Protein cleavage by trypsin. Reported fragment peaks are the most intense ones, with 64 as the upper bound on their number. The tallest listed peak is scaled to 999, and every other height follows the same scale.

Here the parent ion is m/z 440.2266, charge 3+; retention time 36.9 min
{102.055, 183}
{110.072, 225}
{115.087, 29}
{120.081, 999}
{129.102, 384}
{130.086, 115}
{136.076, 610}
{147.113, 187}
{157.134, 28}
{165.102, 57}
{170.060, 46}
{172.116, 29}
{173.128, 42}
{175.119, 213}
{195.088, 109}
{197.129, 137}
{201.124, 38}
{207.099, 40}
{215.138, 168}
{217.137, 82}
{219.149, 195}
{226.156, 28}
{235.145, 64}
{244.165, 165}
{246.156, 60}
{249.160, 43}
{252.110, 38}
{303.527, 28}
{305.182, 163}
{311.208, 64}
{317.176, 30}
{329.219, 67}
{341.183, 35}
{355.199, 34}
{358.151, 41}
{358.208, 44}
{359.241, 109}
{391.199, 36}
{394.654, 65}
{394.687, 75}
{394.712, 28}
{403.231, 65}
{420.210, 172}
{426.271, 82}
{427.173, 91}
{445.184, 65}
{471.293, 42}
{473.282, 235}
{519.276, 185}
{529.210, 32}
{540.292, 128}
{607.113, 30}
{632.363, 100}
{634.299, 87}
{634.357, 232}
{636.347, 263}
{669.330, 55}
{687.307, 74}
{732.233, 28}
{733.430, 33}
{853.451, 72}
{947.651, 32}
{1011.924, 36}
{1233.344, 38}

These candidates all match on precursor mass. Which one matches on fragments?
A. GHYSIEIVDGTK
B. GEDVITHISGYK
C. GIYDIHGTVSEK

A

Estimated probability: 99%
Fragment ions:
ion	m/z
E immonium	102.055
H immonium	110.072
y1-H2O	129.102
y1-NH3	130.086
Y immonium	136.076
y1	147.113
b2	195.088
y3	305.182
b3	358.151
y4	420.210
b4-H2O	427.173
b4	445.184
y5	519.276
y6	632.363
b6	687.307